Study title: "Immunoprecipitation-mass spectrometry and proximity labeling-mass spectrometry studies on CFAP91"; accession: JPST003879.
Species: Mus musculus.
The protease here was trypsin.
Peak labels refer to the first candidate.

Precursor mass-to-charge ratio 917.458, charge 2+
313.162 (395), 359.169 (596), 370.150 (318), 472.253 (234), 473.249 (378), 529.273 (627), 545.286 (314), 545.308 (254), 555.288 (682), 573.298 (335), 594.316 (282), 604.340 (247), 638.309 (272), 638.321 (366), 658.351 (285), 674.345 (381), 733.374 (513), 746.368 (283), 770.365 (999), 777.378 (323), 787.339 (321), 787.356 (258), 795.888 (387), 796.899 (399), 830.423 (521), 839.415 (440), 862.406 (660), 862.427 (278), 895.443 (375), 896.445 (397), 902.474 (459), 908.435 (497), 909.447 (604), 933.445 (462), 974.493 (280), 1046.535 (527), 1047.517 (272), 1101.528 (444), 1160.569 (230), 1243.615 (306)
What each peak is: 555.288 b5-H2O+, 573.298 b5+, 604.340 y5+, 674.345 b6+, 733.374 y6+, 770.365 b7-H2O+, 795.888 y14++, 830.423 y15-H2O++, 839.415 y15++, 862.406 y7+, 908.435 parent-H2O++, 933.445 y8+, 1046.535 y9+, 1101.528 b10+, 1160.569 y10+, 1243.615 y11-H2O+
Proposed sequence: (+57.02)-VSDLTTNLAEEEEKAK
How sure: good, 85%
Competing matches: none
Mods: carbamidomethylation on the N-terminus
Elemental formula: C76H128N20O32
Monoisotopic mass: 1832.9004 Da
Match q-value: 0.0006
Protein's organism: Mus musculus
Measured neutral mass: 1832.901 Da
Order not shown by the fragments: D3-T5, E12-K16